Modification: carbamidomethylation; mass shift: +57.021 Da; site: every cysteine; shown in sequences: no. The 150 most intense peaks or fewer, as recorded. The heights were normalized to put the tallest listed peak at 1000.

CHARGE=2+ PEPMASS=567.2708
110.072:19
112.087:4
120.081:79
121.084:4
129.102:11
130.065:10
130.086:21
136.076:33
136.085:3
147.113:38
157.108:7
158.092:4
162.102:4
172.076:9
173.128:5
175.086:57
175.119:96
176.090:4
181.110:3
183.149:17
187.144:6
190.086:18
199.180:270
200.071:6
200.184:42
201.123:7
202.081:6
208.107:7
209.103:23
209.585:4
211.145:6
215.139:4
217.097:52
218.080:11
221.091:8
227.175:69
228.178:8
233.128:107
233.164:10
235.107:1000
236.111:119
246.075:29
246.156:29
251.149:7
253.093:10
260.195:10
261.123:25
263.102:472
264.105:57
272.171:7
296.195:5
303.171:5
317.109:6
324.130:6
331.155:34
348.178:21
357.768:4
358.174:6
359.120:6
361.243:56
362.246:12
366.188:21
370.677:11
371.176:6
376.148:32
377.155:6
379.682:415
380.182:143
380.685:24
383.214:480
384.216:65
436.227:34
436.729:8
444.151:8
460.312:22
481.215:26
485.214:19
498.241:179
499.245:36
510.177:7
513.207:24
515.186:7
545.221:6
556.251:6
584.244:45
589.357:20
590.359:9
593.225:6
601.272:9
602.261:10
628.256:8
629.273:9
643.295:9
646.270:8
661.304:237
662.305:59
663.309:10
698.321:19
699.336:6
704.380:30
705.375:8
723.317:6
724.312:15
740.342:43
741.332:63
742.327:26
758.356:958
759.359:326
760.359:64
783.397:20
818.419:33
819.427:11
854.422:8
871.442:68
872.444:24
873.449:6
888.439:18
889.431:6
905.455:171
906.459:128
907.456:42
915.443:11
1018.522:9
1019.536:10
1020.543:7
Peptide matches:
1. DFLPYDHAR: 0.99
Modifications: none
Chemical formula: C52H72N14O15
Calculated monoisotopic mass: 1132.5302 Da
Intensity explained: 78%
Backbone bonds with an ion: 7 of 8
Protein: Receptor-type tyrosine-protein phosphatase-like N (PTPRN, Q16849)
Organism: Homo sapiens
Neutral mass: 1132.527 Da
Order not shown by the fragments: D1-F2
Labelled peaks: 235.107 a2+, 758.356 y6+, 383.214 y3+, 263.102 b2+, 379.682 y6++, 759.359 y6+ iso1, 661.304 y5+, 498.241 y4+, 380.182 y6++ iso1, 236.111 a2+ iso1, 233.128 internal PY-CO, 175.119 y1+, 120.081 imm(F), 871.442 y7+, 384.216 y3+ iso1, 760.359 y6+ iso2, 741.332 y6-NH3+, 662.305 y5+ iso1, 264.105 b2+ iso1, 584.244 internal PYDHA, 740.342 y6-H2O+, 499.245 y4+ iso1, 331.155 y5++, 436.227 y7++, 136.076 imm(Y), 376.148 internal PYD, 246.156 y2+, 481.215 y4-NH3+, 261.123 internal PY, 872.444 y7+ iso1, 513.207 internal PYDH, 380.685 y6++ iso2, 209.103 internal HA, 366.188 y3-NH3+, 110.072 imm(H), 183.149 internal LP-CO, 370.677 y6-H2O++, 253.093 internal DH, 663.309 y5+ iso2, 643.295 y5-H2O+, 436.729 y7++ iso1, 157.108 y1-H2O+, 358.174 b3-H2O+, 371.176 y6-H2O++ iso1, 873.449 y7+ iso2, 324.130 internal DHA, 211.145 internal LP, 377.155 internal PYD iso1, 112.087 imm(R-NH3), 121.084 imm(F) iso1, 158.092 y1-NH3+, 181.110 internal HA-CO

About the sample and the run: Derived from Homo sapiens. Note that fragmentation was by HCD.